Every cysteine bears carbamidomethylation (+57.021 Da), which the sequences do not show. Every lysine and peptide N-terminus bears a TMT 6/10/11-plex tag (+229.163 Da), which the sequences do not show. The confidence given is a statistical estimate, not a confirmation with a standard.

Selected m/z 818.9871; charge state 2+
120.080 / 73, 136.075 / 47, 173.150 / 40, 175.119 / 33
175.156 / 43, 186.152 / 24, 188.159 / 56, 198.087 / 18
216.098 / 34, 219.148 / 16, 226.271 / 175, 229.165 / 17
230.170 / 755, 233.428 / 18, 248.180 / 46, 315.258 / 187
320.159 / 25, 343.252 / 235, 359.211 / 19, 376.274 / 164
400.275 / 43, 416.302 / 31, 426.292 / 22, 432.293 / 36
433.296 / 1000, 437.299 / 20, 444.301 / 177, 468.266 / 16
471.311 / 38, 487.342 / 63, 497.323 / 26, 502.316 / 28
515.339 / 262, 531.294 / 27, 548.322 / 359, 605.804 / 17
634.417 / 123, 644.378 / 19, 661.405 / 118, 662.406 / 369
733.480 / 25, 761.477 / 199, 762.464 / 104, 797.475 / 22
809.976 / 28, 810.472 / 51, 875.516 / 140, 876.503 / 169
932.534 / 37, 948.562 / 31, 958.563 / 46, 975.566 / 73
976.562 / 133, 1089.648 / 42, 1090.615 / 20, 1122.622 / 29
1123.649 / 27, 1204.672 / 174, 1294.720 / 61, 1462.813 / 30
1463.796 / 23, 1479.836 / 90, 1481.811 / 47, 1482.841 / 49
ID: LTAFVNTLN[Deamidated]GK, 99%
PTMs: deamidation on N9
Molecular formula: C69[13C]8H127N15[15N]2O21
Calculated mass: 1635.9602 Da
Mass error: -0.3 ppm
Intensity explained: 79%
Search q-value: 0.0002
Peaks accounted for: y1+ +K (376.274), y2+ +G (433.296), y3+ +N[Deamidated] (548.322), y4+ +L (661.405), y6+ +NT (876.503), y7+ +V (975.566), y8+ +F (1122.622), y10+ +TA (1294.720), b1+ +L (343.252), b2+ +T (444.301), b3+ +A (515.339), b4+ +F (662.406), b5+ +V (761.477), b6+ +N (875.516), b7+ +T (976.562), b8+ +L (1089.648), b9+ +N[Deamidated] (1204.672), y3-NH3+ (531.294), y4-NH3+ (644.378), b2-H2O+ (426.292), b3-H2O+ (497.323), b7-H2O+ (958.563), a1+ (315.258), a2+ (416.302), a3+ (487.342), a5+ (733.480), p-H2O++ (809.976), p-NH3++ (810.472), internal-NT-H2O (198.087), internal-NT (216.098), internal-TAF (320.159), imm. F (120.080), intact tag (230.170)

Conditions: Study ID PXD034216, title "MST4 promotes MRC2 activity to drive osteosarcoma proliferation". Organism: Homo sapiens. Digestion protease: trypsin. The mass spectrometer used was Orbitrap Fusion, with HCD as the fragmentation method.